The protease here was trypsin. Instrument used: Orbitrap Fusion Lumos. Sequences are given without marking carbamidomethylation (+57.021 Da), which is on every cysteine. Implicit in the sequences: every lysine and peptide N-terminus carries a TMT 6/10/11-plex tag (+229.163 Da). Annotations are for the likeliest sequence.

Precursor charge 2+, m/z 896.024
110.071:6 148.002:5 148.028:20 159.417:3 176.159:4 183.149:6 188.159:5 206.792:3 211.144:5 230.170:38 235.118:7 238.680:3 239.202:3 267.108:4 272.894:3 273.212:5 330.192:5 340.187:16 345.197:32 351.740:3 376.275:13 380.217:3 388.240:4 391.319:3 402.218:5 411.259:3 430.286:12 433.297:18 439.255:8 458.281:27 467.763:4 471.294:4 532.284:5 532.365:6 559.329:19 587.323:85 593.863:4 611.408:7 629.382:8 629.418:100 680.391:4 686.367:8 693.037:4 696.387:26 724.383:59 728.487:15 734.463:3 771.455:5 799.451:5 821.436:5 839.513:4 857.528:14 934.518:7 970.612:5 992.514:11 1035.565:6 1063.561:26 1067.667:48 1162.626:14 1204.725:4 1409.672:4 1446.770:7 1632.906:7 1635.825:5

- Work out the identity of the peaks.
  y1 at 376.275; y2 at 433.297; y3 at 532.365; y4 at 629.418; y5 at 728.487; y6 at 857.528; y7 at 970.612; y8 at 1067.667; y9 at 1204.725; b1 at 345.197; b2 at 458.281; b3 at 587.323; b4 at 724.383; b5 at 821.436; b6 at 934.518; b6 2+ at 467.763; b7 at 1063.561; b7 2+ at 532.284; b8 at 1162.626; y4-H2O at 611.408; y6-H2O at 839.513; y9-H2O 2+ at 593.863; a2 at 430.286; a3 at 559.329; a4 at 696.387; a7 at 1035.565; int. PI-CO at 183.149; int. PI at 211.144; int. HP at 235.118; int. EH at 267.108; int. PIE at 340.187; int. PIEV at 439.255; immonium H at 110.071; intact tag at 230.170

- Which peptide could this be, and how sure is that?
  DLEHPIEVPVGK (confident)

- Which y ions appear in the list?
  y1, y2, y3, y4, y5, y6, y7, y8 and y9.

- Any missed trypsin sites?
  Missed sites: 0.

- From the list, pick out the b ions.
  b1, b2, b3, b4, b5, b6, b7 and b8.